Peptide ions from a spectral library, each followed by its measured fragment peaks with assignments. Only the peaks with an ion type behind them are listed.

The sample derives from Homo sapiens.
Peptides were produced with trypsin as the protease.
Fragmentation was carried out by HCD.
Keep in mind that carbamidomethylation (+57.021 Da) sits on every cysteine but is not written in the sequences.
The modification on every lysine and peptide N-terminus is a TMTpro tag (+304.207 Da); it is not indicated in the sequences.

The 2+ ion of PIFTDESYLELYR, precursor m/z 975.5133
120.081 <30> (imm(F))
136.075 <79> (imm(Y))
158.092 <16> (y1-17)
175.118 <85> (y1)
305.215 <72> (cleaved tag)
321.155 <23> (y2-17)
338.181 <15> (y2)
451.264 <52> (y3)
487.357 <41> (a2)
515.351 <57> (b2)
662.419 <33> (b3)
878.494 <25> (b5)
943.486 <40> (y7)
1072.527 <100> (y8)
1076.556 <17> (b7-18)
1094.565 <17> (b7)
1095.570 <21> (b7 isotope)
1187.555 <15> (y9)
1288.604 <20> (y10)
1435.669 <22> (y11)
Est. probability: 0.99

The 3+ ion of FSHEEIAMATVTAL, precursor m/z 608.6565
110.072 <10> (imm(H))
120.081 <4> (imm(F))
145.097 <14> (AT-28 internal)
173.092 <14> (AT internal)
173.129 <7> (TV-28 internal)
183.112 <7> (TV-18 internal)
201.123 <5> (TV internal)
203.139 <10> (y2)
305.215 <5> (cleaved tag)
338.692 <11> (b3^2)
403.213 <27> (b4^2)
452.284 <5> (b1)
467.734 <100> (b5^2)
524.275 <52> (b6^2)
524.777 <54> (b6^2 isotope)
539.317 <6> (b2)
550.789 <6> (b7-18^2)
559.794 <57> (b7^2)
625.314 <10> (b8^2)
660.833 <6> (b9^2)
661.332 <8> (b9^2 isotope)
702.352 <5> (b10-18^2)
934.457 <7> (b5)
1118.588 <5> (b7)
Est. probability: 0.99

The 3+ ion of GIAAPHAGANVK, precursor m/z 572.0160
110.071 <22> (imm(H))
207.124 <15> (PH-28 internal)
235.119 <15> (PH internal)
305.215 <9> (cleaved tag)
362.239 <5> (b1)
390.232 <6> (y9^3)
426.258 <25> (b6^2)
451.322 <36> (y1)
461.776 <6> (b7^2)
475.322 <12> (b2)
490.288 <14> (b8^2)
546.359 <40> (b3)
549.324 <5> (y8^2)
550.390 <10> (y2)
582.826 <5> (b10^2)
589.400 <5> (a4)
617.396 <100> (b4)
664.433 <11> (y3)
735.470 <5> (y4)
792.492 <21> (y5)
863.529 <17> (y6)
Est. probability: 0.99

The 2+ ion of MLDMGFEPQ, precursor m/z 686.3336
120.081 <23> (imm(F))
147.076 <52> (y1)
177.102 <3> (GF-28 internal)
205.098 <1> (GF internal)
227.102 <10> (y2-17)
244.129 <100> (y2)
305.215 <4> (cleaved tag)
355.161 <2> (y3-18)
408.260 <4> (a1)
436.256 <16> (b1)
521.343 <2> (a2)
549.342 <5> (b2)
664.366 <25> (b3)
767.414 <2> (a4)
795.406 <8> (b4)
852.427 <24> (b5)
971.501 <10> (a6)
999.499 <10> (b6)
1128.540 <3> (b7)
Est. probability: 0.99